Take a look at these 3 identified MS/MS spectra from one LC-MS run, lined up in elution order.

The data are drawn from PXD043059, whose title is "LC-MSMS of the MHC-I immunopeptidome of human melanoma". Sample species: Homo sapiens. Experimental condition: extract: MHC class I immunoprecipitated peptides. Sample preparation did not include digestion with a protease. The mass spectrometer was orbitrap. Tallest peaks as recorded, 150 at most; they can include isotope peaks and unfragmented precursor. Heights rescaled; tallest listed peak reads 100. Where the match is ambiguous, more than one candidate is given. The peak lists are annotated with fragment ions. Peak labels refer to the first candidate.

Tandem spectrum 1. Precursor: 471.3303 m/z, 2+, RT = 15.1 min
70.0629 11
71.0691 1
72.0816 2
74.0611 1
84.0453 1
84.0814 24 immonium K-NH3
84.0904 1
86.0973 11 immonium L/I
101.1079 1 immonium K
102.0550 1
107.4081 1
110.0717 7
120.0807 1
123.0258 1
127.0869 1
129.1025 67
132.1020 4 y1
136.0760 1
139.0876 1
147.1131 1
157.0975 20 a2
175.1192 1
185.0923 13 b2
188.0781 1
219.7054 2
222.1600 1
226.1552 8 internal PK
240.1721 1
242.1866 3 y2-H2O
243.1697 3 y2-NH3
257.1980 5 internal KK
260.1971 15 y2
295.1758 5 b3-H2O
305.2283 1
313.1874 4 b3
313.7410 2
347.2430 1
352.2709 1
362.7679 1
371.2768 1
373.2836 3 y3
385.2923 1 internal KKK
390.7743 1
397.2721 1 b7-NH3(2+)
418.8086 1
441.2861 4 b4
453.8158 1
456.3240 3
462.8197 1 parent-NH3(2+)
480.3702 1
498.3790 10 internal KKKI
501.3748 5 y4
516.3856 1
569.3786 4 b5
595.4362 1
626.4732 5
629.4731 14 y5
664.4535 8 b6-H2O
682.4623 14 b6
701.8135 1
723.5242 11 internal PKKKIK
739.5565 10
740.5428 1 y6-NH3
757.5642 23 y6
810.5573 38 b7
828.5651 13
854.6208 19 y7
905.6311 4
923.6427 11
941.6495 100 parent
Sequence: SPKKKIKL
Chance of being right: 0.99
Formula: C44H84N12O10
Precursor mass error: +2.9 ppm
Residues the ladder does not order: none

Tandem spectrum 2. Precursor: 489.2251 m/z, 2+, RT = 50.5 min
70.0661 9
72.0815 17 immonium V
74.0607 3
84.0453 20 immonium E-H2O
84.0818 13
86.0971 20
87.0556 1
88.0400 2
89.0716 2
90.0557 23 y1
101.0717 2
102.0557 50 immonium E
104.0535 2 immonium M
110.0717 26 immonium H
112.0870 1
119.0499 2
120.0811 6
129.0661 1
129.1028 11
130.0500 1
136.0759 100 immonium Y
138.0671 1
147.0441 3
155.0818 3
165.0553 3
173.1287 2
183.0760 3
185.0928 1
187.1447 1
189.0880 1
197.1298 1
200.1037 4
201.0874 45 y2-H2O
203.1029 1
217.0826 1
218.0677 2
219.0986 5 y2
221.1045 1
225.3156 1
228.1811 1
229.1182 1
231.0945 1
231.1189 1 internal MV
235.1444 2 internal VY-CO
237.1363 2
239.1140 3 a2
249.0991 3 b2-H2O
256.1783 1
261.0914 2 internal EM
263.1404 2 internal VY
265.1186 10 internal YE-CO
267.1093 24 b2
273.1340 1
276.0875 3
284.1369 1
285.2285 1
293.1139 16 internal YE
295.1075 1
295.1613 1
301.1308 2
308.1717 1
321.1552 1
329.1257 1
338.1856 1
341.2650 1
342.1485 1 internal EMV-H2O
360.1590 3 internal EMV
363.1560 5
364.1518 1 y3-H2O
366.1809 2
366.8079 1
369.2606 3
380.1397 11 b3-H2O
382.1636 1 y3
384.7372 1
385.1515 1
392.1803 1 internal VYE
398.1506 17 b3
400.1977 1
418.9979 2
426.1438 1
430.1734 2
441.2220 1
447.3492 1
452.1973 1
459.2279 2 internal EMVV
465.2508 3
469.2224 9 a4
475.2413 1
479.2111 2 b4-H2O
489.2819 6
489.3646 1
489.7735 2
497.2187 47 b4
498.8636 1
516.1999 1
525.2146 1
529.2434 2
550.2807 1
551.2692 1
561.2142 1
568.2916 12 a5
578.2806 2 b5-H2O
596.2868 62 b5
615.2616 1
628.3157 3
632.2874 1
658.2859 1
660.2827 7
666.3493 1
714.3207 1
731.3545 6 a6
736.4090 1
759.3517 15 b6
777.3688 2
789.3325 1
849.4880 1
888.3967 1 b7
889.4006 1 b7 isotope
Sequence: HEMVVYEA
Chance of being right: 0.99
Formula: C43H64N10O14S
Precursor mass error: +3.3 ppm
Residues the ladder does not order: H1-E2

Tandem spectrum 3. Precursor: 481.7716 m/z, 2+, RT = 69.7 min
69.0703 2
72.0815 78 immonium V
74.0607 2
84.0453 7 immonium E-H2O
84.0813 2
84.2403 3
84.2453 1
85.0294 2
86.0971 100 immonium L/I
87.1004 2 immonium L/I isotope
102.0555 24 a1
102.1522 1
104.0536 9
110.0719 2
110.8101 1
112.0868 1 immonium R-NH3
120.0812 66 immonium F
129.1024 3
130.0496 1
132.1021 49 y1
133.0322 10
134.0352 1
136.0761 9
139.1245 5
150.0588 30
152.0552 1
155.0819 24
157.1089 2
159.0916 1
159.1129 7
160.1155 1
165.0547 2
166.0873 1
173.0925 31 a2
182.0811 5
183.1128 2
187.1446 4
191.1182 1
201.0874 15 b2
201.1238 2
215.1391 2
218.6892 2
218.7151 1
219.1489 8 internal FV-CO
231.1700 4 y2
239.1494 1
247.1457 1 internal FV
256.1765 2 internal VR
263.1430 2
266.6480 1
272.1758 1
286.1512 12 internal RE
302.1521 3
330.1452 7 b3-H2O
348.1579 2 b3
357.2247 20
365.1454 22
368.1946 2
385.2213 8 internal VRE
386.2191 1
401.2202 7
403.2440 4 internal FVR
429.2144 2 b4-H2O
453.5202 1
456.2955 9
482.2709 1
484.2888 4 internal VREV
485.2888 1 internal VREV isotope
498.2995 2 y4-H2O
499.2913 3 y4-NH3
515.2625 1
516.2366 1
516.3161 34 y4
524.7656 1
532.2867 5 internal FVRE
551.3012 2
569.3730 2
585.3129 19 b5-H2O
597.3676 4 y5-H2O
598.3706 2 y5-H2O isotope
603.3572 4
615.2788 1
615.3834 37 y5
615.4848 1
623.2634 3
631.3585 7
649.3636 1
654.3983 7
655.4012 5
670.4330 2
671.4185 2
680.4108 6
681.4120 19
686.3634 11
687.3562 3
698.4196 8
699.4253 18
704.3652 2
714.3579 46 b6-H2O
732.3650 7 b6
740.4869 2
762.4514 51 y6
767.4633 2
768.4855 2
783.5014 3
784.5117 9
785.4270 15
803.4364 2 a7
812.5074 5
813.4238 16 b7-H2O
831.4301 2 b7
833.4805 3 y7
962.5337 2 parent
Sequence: EAFVREVL
Chance of being right: 0.99
Formula: C44H71N11O13
Precursor mass error: +5.6 ppm
Residues the ladder does not order: R5-E6